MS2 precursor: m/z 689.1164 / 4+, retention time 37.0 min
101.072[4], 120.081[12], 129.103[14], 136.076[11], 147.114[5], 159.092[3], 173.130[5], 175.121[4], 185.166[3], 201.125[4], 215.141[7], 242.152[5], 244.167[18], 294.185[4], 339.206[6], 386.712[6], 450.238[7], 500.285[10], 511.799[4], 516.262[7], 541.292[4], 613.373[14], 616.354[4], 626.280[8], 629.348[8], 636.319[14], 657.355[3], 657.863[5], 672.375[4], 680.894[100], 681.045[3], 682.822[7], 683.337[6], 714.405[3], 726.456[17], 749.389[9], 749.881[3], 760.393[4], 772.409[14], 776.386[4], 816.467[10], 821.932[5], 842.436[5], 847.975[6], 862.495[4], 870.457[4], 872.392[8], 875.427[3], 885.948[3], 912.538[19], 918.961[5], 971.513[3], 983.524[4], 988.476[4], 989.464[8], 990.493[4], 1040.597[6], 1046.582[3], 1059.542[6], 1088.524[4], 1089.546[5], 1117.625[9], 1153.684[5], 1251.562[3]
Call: RFPDLPGSLQVAYIHPQMEQWIK, probability 0.90
Mods: none | Molecular formula: C128H193N33O33S | Precursor error: +7.5 ppm | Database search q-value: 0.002 | Organism: Acididesulfobacillus acetoxydans | Observed mass: 2752.436 Da | Order not fixed by the main ion series: R1-D4, P6-S8, L9-Q10, V11-H15, P16-I22
Fragment assignments:
101.072[4] <imm Q>, 120.081[12] <imm F>, 129.103[14] <y1-H2O+>, 136.076[11] <imm Y>, 147.114[5] <y1+>, 159.092[3] <imm W>, 173.130[5] <none>, 175.121[4] <none>, 185.166[3] <none>, 201.125[4] <none>, 215.141[7] <none>, 242.152[5] <none>, 244.167[18] <none>, 294.185[4] <none>, 339.206[6] <none>, 386.712[6] <none>, 450.238[7] <none>, 500.285[10] <none>, 511.799[4] <none>, 516.262[7] <b4+>, 541.292[4] <none>, 613.373[14] <none>, 616.354[4] <none>, 626.280[8] <none>, 629.348[8] <b5+>, 636.319[14] <none>, 657.355[3] <none>, 657.863[5] <none>, 672.375[4] <none>, 680.894[100] <none>, 681.045[3] <none>, 682.822[7] <none>, 683.337[6] <none>, 714.405[3] <none>, 726.456[17] <none>, 749.389[9] <none>, 749.881[3] <none>, 760.393[4] <none>, 772.409[14] <none>, 776.386[4] <none>, 816.467[10] <none>, 821.932[5] <y13++>, 842.436[5] <none>, 847.975[6] <none>, 862.495[4] <none>, 870.457[4] <b8+>, 872.392[8] <none>, 875.427[3] <none>, 885.948[3] <none>, 912.538[19] <none>, 918.961[5] <none>, 971.513[3] <none>, 983.524[4] <none>, 988.476[4] <none>, 989.464[8] <none>, 990.493[4] <none>, 1040.597[6] <none>, 1046.582[3] <none>, 1059.542[6] <y8+>, 1088.524[4] <none>, 1089.546[5] <none>, 1117.625[9] <none>, 1153.684[5] <none>, 1251.562[3] <none>
Looks chimeric with: QPLQWLLANAPK (2+), giving 244.167 = y2+ | 339.206 = b3+ | 500.285 = y5+ | 613.373 = y6+ | 726.456 = y7+ | 912.538 = y8+ | 1040.597 = y9+ | 1153.684 = y10+

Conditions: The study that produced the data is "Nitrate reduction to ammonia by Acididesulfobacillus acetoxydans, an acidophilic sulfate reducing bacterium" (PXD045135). The sample was obtained from Acididesulfobacillus acetoxydans. Digestion protease: trypsin. Instrument: Orbitrap Exploris 480 (fragmentation by HCD).